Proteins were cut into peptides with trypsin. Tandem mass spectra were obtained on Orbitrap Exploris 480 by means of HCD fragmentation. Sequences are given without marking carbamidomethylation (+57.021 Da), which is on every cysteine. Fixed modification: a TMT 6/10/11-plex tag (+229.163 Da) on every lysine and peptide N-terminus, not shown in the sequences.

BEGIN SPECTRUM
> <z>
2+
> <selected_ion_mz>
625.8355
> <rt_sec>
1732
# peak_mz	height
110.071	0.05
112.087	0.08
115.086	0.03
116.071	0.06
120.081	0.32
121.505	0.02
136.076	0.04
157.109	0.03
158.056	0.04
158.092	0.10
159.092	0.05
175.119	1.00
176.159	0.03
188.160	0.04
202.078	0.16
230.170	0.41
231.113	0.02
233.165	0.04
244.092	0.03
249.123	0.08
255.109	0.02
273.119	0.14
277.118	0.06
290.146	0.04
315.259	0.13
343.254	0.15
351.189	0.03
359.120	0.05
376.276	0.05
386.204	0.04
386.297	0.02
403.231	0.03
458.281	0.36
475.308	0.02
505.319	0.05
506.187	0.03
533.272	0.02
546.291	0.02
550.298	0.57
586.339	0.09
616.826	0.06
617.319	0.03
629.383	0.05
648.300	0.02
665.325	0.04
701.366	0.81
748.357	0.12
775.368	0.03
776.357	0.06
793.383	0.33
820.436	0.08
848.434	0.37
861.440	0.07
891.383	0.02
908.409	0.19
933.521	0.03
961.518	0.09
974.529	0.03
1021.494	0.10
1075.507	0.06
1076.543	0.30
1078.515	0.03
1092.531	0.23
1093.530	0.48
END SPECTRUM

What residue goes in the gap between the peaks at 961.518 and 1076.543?
The interval measures 115.025 and matches aspartate (D), residue mass 115.027.

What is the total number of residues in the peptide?
Its length is 8 residues.

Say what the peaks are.
112.09 = imm. R-17, 120.08 = imm. F, 157.11 = y1-18, 158.09 = y1-17, 175.12 = y1, 230.17 = cleaved tag, 244.09 = internal-DQ, 273.12 = y2-17, 290.15 = y2, 315.26 = a1, 343.25 = b1, 359.12 = internal-DQD, 386.20 = y3-17, 403.23 = y3, 458.28 = b2, 506.19 = internal-DQDF, 533.27 = y4-17, 550.30 = y4, 586.34 = b3, 616.83 = precursor-18(2+), 617.32 = precursor-17(2+), 648.30 = y5-17, 665.33 = y5, 701.37 = b4, 775.37 = y6-18, 776.36 = y6-17, 793.38 = y6, 820.44 = a5, 848.43 = b5, 891.38 = y7-17, 908.41 = y7, 933.52 = a6, 961.52 = b6, 1076.54 = b7

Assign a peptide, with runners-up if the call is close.
IDQDFIDR
Certainty: high, 99%

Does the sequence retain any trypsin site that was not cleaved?
No.

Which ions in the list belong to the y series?
y1, y2, y3, y4, y5, y6 and y7.

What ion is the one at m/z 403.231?
The peak at m/z 403.231 comes from y3, that is, the last 3 residues (IDR), charge 1+.